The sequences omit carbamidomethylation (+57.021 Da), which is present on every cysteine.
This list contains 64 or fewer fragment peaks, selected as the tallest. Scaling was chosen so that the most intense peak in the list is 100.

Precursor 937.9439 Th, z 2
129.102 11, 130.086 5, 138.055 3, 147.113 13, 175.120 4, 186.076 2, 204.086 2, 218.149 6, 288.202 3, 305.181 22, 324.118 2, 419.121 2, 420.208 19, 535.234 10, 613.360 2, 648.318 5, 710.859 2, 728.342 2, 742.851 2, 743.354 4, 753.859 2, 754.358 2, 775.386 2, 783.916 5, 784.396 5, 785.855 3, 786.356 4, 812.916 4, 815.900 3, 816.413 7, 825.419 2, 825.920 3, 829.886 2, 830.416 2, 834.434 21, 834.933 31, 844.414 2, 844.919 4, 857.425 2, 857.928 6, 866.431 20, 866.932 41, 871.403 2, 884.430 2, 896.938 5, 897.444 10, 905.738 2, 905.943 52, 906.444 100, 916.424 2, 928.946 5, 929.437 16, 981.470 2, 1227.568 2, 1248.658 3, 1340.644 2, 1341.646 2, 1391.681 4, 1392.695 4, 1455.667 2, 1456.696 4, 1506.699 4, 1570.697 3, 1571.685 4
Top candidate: (+27.99)-DTPPKREEM(+15.99)VLDDSAK
Estimated probability: 80%
Alternative assignments: (+27.99)-DTPP(+15.99)KREEMVLDDSAK - 5%
From protein: Sarcoplasmic/endoplasmic reticulum calcium ATPase 1 (Atp2a1, Q8R429); Protein positions: 568-583; Protein's organism: Mus musculus
Assigned peaks for the first candidate:
m/z 147.113: y1
m/z 218.149: y2
m/z 305.181: y3
m/z 420.208: y4
m/z 535.234: y5
m/z 648.318: y6
m/z 815.900: y14++
m/z 866.431: y15++
m/z 981.470: b8
m/z 1227.568: b10
m/z 1340.644: b11
m/z 1455.667: b12
m/z 728.342: b12++
m/z 1570.697: b13
m/z 785.855: b13++
m/z 129.102: y1-H2O
m/z 130.086: y1-NH3
m/z 834.434: y15-CH4SO++
m/z 857.425: y15-H2O++
m/z 324.118: b3-H2O
m/z 1391.681: b12-CH4SO
m/z 1506.699: b13-CH4SO
m/z 905.943: prec-CH4SO++
m/z 929.437: prec-NH3++
m/z 786.356: b13++ isotope
m/z 834.933: y15-CH4SO++ isotope
m/z 866.932: y15++ isotope
m/z 906.444: prec-CH4SO++ isotope
m/z 1341.646: b11 isotope
m/z 1392.695: b12-CH4SO isotope

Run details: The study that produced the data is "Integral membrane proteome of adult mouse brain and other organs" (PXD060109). Source organism: Mus musculus. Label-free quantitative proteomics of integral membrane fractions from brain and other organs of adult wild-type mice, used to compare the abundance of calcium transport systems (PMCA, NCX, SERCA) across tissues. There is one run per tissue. Experimental condition: genotype: wild type; material: skeletal muscle; extract: integral membrane fraction (carbonate-extracted); time: adult. Proteolysis: trypsin.